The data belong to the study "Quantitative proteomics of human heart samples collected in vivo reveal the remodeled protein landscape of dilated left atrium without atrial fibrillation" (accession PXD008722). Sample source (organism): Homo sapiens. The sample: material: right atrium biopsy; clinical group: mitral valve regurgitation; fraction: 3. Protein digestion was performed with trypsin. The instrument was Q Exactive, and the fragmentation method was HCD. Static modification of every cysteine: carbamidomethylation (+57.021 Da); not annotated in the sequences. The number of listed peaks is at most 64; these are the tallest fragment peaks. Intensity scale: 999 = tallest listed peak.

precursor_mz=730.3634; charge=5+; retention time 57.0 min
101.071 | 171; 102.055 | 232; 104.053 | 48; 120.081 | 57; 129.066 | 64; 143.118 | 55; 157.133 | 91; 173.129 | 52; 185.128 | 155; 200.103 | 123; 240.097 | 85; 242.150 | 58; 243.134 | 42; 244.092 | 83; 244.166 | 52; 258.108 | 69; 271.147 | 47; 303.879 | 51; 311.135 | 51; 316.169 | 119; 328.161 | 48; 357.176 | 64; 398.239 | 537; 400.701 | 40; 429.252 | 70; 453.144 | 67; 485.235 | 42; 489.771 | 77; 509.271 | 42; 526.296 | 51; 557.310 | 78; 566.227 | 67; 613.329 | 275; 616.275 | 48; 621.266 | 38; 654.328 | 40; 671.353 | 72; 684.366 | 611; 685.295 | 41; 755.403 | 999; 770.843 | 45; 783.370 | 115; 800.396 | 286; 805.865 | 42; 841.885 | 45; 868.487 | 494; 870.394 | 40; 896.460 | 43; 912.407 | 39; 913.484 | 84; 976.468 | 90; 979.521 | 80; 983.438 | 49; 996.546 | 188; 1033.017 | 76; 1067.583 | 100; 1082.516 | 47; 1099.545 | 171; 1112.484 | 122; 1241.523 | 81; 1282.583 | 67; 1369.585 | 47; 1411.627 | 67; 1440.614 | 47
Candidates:
* LAMLQNELEGLGDIFHPMNAEEQAQLAASQPGPK (near certain, 99%)
Molecular formula: C158H251N43O52S2; Precursor mass error: +1.3 ppm; Intensity explained: 81%; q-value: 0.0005; Species: Homo sapiens; Residues the ladder does not order: L1-A2, E9-G10, L11-Q23, P31-G32, P33-K34
Peak assignments:
244.166	y2
398.239	y4
526.296	y5
613.329	y6
684.366	y7
755.403	y8
868.487	y9
996.546	y10
1067.583	y11
185.128	b2
316.169	b3
429.252	b4
557.310	b5
671.353	b6
800.396	b7
913.484	b8
1099.545	b10
509.271	y5-NH3
979.521	y10-NH3
489.771	y10-H2O(2+)
654.328	b6-NH3
783.370	b7-NH3
896.460	b8-NH3
1082.516	b10-NH3
1282.583	b23-NH3(2+)
157.133	a2
200.103	int. QA
240.097	int. EQ-H2O
242.150	int. LQ
243.134	int. EL
244.092	int. NE
258.108	int. EQ
328.161	int. QAQ
357.176	int. NEL
485.235	int. LQNE
101.071	Imm-Q
102.055	Imm-E
104.053	Imm-M
120.081	Imm-F